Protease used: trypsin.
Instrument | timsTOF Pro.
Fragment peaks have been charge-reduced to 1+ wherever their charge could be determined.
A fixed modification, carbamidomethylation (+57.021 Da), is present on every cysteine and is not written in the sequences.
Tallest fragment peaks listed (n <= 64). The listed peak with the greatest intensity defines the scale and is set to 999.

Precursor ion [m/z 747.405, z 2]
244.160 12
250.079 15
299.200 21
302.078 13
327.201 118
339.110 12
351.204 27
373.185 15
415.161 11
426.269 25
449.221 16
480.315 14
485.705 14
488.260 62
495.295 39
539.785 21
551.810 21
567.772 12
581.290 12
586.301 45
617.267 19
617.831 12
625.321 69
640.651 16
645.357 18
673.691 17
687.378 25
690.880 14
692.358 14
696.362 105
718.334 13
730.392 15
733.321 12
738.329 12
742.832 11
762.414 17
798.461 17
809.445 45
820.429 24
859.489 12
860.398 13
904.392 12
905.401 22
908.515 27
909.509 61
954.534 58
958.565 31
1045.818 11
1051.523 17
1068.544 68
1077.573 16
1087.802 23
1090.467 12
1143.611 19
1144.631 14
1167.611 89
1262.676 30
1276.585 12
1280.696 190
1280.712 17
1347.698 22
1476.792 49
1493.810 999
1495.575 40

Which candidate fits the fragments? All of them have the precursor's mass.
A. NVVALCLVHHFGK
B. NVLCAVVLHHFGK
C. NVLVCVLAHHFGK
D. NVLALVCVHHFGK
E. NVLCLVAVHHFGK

Answer: C
Matching the b and y ions to the spectrum gives 6 for A, 8 for B, 15 for C, 8 for D and 8 for E.

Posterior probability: 0.99
Peak assignments: 327.201 = b3, 351.204 = y3, 426.269 = b4, 488.260 = y4, 586.301 = b5, 625.321 = y5, 696.362 = y6, 798.461 = b7, 809.445 = y7, 908.515 = y8, 1051.523 = y9-NH3, 1068.544 = y9, 1143.611 = b10, 1167.611 = y10, 1280.696 = y11, 1347.698 = b12, 1493.810 = precursor